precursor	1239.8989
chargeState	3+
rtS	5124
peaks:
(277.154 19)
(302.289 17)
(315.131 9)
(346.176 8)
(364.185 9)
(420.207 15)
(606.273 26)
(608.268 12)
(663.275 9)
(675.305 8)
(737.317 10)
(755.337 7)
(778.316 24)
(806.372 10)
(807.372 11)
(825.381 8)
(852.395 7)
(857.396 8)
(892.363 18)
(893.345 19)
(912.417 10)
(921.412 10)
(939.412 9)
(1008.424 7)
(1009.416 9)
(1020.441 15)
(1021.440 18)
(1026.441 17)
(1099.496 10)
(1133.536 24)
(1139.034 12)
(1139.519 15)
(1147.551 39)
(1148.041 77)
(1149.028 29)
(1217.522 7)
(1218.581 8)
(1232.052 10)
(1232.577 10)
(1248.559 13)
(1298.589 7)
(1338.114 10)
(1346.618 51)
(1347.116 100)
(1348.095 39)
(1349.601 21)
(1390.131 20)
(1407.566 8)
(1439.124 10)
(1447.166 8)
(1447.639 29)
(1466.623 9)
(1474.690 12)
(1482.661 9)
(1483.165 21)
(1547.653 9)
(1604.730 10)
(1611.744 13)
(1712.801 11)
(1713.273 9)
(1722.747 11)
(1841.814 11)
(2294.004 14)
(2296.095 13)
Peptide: IYSFNEANSPDWPENLQTYVTDLKNGDGESGEK
Assignment confidence: 0.99
Mods: none | Molecular formula: C162H237N41O60 | Monoisotopic mass: 3716.6754 Da | Explained intensity: 62% | Backbone bonds with an ion: 17 of 32 | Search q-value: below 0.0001 | Protein match: fructose-bisphosphatase (FBP, D8LLS2) | Measured neutral mass: 3716.675 Da | Order taken from the database: I1-Y2, F4-E6, P10-W12, P13-Q17, Y19-V20, G26-D27, G28-E29, S30-K33
Explained peaks: 277.154 is b2; 315.131 is int. NEA; 346.176 is b3-H2O; 364.185 is b3; 420.207 is y4; 606.273 is y6; 608.268 is b5-NH3; 675.305 is y13(2+); 737.317 is b6-NH3; 778.316 is y8; 806.372 is y15(2+); 807.372 is b7-H2O; 825.381 is b7; 892.363 is y9; 912.417 is y17-NH3(2+); 921.412 is b8-H2O; 939.412 is b8; 1008.424 is b9-H2O; 1009.416 is b9-NH3; 1020.441 is y10; 1021.440 is y10 13C; 1026.441 is b9; 1133.536 is y11; 1139.034 is y21-NH3(2+); 1147.551 is y21(2+); 1232.052 is y22-NH3(2+); 1248.559 is y12; 1338.114 is y24-NH3(2+); 1346.618 is y24(2+); 1347.116 is y24(2+) 13C; 1349.601 is y13; 1390.131 is y25(2+); 1407.566 is b12-NH3; 1447.166 is y26(2+); 1482.661 is y27(2+); 1483.165 is y27(2+) 13C; 1611.744 is y15; 1712.801 is y16; 1713.273 is b31-NH3(2+)

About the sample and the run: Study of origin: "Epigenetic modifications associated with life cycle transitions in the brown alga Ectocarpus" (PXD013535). Sample organism: Ectocarpus siliculosus. Protein cleavage by trypsin. Note that the data were acquired on Q Exactive HF-X with HCD fragmentation.